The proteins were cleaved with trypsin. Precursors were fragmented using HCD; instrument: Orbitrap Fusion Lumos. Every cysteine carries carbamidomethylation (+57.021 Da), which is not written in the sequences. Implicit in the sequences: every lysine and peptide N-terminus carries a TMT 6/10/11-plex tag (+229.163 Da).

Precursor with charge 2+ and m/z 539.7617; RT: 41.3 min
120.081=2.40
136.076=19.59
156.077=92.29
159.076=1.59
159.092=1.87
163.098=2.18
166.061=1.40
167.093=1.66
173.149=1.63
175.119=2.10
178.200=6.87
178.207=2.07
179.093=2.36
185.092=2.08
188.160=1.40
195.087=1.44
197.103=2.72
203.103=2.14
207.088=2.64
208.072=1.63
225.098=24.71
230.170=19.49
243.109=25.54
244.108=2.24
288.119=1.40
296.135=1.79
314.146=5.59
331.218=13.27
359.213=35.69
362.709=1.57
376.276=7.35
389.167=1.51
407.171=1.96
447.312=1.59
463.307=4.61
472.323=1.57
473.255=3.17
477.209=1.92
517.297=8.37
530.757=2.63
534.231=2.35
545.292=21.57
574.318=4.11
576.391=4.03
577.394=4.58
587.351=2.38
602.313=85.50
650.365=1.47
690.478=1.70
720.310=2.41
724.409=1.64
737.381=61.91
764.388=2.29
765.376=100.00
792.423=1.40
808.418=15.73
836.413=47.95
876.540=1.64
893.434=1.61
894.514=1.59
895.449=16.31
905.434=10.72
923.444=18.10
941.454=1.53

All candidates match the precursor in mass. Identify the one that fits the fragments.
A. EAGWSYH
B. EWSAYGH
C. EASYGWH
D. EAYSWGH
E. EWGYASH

E
Matched b and y ions: 4 for A, 6 for B, 5 for C, 4 for D and 12 for E.

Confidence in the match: near certain
Peak identities:
- 765.376: b4
- 156.077: y1
- 602.313: b3
- 737.381: a4
- 836.413: b5
- 359.213: b1
- 243.109: y2
- 225.098: y2-H2O
- 545.292: b2
- 136.076: immonium Y
- 230.170: cleaved tag
- 923.444: b6
- 895.449: a6
- 808.418: a5
- 331.218: a1
- 905.434: b6-H2O
- 517.297: a2
- 314.146: y3
- 574.318: a3
- 530.757: precursor-H2O++
- 720.310: y6
- 534.231: y5
- 244.108: int(WG)
- 407.171: int(WGY)
- 477.209: y4
- 159.092: immonium W
- 296.135: y3-H2O
- 159.076: int(AS)